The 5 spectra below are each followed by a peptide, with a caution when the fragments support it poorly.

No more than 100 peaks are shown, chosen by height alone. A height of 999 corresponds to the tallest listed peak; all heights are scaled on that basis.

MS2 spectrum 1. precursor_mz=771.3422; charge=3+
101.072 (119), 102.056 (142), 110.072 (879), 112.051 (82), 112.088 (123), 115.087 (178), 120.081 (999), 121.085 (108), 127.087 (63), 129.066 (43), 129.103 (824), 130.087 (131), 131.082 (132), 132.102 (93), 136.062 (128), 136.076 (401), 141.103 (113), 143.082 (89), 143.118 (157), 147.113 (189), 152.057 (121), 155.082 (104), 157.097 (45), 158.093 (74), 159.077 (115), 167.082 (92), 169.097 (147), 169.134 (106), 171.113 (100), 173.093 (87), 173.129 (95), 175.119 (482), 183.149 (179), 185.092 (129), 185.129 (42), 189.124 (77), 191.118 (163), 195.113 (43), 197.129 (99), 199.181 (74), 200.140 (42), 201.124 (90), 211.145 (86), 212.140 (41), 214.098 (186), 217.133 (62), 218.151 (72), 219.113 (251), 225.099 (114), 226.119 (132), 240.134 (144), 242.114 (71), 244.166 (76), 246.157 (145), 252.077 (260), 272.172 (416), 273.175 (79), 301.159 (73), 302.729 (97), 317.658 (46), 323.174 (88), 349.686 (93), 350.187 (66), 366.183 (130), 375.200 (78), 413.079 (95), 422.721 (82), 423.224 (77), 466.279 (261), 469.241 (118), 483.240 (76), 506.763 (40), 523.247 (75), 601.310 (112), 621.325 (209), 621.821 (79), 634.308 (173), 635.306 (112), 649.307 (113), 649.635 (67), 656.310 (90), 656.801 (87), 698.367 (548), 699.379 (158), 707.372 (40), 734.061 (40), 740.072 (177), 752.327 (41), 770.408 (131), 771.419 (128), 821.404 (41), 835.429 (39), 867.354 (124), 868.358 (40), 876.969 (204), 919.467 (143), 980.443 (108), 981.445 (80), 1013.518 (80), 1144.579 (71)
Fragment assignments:
175.119: y1 +R
601.310: y5
301.159: y5^2
698.367: y6 +P
349.686: y6^2
835.429: y7 +H
821.404: y14^2
159.077: b2 +SA
158.093: y1-NH3
483.240: y8-NH3^2
242.114: b3-H3PO4
131.082: a2
101.072: immonium Q
110.072: immonium H
112.088: immonium R-NH3
120.081: immonium F
121.085: immonium F 13C
350.187: y6^2 13C
Best match: SAT(ph)TNDIHSGHQFHPPPMTR at M+1, tentative; else SATT(ph)NDIHSGHQFHPPPMTR at M+1, speculative; else S(ph)ATTNDIHSGHQFHPPPMTR at M+1, speculative

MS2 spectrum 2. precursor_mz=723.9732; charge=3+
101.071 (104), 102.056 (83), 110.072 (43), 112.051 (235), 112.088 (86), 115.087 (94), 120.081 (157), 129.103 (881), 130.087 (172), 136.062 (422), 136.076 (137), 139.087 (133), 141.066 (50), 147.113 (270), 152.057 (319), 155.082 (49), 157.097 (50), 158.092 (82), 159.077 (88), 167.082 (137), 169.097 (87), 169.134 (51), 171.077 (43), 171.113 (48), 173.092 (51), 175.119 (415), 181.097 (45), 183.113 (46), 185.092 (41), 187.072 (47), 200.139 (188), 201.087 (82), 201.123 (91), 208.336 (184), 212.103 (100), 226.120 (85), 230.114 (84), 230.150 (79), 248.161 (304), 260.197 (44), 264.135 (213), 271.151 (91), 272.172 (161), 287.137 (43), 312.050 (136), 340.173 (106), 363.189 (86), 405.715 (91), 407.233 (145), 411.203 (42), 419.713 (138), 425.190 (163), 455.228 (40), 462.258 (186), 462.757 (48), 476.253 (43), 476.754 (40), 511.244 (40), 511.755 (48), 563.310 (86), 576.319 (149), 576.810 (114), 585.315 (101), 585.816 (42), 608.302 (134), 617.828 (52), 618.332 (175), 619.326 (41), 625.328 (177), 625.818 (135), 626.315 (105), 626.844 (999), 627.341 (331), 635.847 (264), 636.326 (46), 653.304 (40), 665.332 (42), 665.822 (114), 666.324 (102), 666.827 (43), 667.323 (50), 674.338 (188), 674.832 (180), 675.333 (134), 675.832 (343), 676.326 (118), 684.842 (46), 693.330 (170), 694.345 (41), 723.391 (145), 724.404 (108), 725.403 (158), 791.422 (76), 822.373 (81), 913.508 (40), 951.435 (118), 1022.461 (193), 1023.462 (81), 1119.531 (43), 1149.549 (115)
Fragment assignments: none made
Best match: no confident match

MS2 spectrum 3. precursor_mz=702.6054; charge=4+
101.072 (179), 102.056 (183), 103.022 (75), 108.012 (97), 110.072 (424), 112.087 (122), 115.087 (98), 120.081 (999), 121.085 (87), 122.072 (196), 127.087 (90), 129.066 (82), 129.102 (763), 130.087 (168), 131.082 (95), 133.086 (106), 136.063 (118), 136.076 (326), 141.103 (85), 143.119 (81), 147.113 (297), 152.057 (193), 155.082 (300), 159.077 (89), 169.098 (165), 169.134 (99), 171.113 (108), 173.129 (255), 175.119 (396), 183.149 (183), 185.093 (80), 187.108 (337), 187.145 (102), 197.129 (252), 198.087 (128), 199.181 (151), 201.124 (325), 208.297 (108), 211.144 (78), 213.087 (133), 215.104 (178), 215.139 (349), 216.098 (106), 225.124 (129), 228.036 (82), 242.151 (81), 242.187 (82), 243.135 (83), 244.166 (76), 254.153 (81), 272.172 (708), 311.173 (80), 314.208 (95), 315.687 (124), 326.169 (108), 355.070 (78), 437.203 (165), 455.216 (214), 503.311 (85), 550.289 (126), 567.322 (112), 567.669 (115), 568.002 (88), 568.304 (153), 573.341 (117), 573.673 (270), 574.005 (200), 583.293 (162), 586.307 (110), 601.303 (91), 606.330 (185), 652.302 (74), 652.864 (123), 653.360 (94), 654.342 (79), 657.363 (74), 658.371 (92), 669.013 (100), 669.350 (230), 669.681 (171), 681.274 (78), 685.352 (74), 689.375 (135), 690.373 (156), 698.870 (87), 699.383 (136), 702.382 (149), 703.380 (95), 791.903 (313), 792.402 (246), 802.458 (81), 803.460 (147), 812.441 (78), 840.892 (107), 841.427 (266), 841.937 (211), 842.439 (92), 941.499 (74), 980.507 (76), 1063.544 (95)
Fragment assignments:
175.119: y1 +R
272.172: y2 +P
681.274: y6
840.892: y16^2
243.135: b2 +EI
586.307: b5 +ETL
699.383: b6 +I
583.293: y6-H3PO4
698.870: y14-H3PO4^2
791.903: y16-H3PO4^2
841.427: y17-H3PO4^2
941.499: y19-H3PO4^2
225.124: b2-H2O
455.216: b4-H2O
568.304: b5-H2O
102.056: a1
215.139: a2
101.072: immonium Q
112.087: immonium R-NH3
792.402: y16-H3PO4^2 13C
Best match: EIETLIQSLVGESRPVSVSTGANS(ph)PR at M+1, good
Bond coverage: 7 of 25; From protein: Cytoplasmic dynein 1 intermediate chain 2 (ro-6, Q7S2K7)

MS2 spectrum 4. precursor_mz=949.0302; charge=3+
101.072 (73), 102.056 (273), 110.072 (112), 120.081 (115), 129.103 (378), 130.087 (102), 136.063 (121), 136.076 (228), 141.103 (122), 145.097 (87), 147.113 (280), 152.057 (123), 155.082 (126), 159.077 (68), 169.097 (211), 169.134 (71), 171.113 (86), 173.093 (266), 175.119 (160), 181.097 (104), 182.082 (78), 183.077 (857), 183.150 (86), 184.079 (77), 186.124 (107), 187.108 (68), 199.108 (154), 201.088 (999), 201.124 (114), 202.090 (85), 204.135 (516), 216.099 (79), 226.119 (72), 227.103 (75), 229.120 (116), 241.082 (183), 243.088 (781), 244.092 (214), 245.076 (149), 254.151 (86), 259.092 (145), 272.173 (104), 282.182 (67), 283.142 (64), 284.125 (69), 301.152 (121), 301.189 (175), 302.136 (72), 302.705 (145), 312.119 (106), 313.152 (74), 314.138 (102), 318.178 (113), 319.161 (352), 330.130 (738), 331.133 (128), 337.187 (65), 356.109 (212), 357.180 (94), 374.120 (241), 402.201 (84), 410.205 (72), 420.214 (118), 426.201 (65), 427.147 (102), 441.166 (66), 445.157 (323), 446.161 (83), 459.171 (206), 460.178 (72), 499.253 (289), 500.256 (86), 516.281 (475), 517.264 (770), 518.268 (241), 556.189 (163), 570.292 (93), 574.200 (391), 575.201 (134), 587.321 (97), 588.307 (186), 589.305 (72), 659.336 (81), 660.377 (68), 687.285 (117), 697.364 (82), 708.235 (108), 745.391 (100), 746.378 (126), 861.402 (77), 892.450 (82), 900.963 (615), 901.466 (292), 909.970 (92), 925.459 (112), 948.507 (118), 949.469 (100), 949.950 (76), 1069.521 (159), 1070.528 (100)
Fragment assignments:
147.113: y1 +K
204.135: y2 +G
319.161: y3 +N(deam)
420.214: y4 +T
517.264: y5 +P
588.307: y6 +A
659.336: y7 +A
746.378: y8 +S
861.402: y9 +D
159.077: b2 +SA
129.103: y1-H2O
130.087: y1-NH3
186.124: y2-H2O
187.108: y2-NH3
301.152: y3-H2O
302.136: y3-NH3
402.201: y4-H2O
499.253: y5-H2O
570.292: y6-H2O
312.119: AEE-H2O internal
314.138: PTN(deam) internal
330.130: AEE internal
356.109: EED-H2O internal
357.180: ELN internal
374.120: EED internal
445.157: AEED internal
102.056: immonium E
136.076: immonium Y
331.133: AEE internal 13C
446.161: AEED internal 13C
500.256: y5-H2O 13C
518.268: y5 13C
589.305: y6 13C
Best match: SAEEDLIDY(ph)S(ph)DDELNNDSAAPTN(deam)GK at M+1, good
Bond coverage: 10 of 24; From protein: ATP-dependent RNA helicase SUB2 (NCU09076, Q7RW10)

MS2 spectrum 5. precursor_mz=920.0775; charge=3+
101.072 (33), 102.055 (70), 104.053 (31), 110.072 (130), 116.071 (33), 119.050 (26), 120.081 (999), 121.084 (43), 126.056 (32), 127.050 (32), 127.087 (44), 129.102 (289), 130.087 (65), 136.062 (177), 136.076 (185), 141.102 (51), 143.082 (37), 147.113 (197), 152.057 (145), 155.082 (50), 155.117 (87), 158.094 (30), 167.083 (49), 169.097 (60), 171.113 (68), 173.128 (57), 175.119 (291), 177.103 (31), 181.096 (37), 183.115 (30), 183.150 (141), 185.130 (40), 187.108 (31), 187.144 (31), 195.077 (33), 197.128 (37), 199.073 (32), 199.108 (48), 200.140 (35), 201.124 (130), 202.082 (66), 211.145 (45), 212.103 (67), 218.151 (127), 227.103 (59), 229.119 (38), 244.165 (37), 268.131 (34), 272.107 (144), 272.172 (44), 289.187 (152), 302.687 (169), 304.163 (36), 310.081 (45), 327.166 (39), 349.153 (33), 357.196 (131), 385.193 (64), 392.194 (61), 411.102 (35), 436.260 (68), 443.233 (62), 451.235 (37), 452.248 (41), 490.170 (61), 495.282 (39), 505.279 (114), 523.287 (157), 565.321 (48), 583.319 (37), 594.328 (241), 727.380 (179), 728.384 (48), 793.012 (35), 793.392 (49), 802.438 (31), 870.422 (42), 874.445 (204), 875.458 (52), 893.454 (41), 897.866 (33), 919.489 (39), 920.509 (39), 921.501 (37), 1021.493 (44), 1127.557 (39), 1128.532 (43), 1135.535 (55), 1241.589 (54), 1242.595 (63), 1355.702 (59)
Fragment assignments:
147.113: y1 +K
218.151: y2 +A
289.187: y3 +A
436.260: y4 +F
583.319: y5 +F
727.380: y7 +GS
874.445: y8 +F
143.082: b2 +AA
310.081: b3 +S(ph)
129.102: y1-H2O
130.087: y1-NH3
200.140: y2-H2O
201.124: y2-NH3
327.166: y6-NH3^2
212.103: b3-H3PO4
490.170: b5-H2O
523.287: b6-H3PO4
594.328: b7-H3PO4
202.082: GGS internal
102.055: immonium E
120.081: immonium F
121.084: immonium F 13C
728.384: y7 13C
Best match: AAS(ph)PTLAGSNLDEGGSNGGFFGSFFAAK at M+1, fair

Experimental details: The sample was sourced from Neurospora crassa. Proteins were proteolysed with trypsin. Spectrometer: Q Exactive.